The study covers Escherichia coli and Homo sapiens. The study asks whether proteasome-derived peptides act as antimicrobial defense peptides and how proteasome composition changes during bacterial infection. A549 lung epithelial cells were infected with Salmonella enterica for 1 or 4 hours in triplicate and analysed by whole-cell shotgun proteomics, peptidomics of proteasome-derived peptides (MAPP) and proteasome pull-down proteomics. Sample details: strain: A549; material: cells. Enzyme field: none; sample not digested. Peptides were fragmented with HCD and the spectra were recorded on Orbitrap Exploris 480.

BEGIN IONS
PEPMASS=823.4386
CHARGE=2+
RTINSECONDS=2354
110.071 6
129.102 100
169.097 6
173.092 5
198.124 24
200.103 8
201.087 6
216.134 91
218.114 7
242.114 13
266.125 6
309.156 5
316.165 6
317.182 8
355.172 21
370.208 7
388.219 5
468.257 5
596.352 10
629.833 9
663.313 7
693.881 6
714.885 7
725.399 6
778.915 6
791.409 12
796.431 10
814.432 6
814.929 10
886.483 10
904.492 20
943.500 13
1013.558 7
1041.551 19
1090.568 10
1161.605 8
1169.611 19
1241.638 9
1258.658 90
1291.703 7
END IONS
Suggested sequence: ATSKPAFFAEKLHQA
Certainty: secure
Modified residues: none; Formula: C76H116N20O21; Monoisotopic mass: 1644.8624 Da; Error: +0.2 ppm; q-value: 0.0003
Ion assignments:
y2 218.114
y3 355.172
y4 468.257
y5 596.352
y6 725.399
y7 796.431
y8 943.500
y9 1090.568
y10 1161.605
y11 1258.658
y11(2+) 629.833
y12(2+) 693.881
b2 173.092
b4 388.219
b12 1291.703
b13(2+) 714.885
b14(2+) 778.915
y2-18 200.103
y2-17 201.087
y11-17 1241.638
b3-18 242.114
b4-18 370.208
parent-18(2+) 814.432
parent-17(2+) 814.929
PA internal 169.097
SK-18 internal 198.124
SK internal 216.134
HQ internal 266.125
PAF internal 316.165
TSK internal 317.182
PAFFAE internal 663.313
immonium H 110.071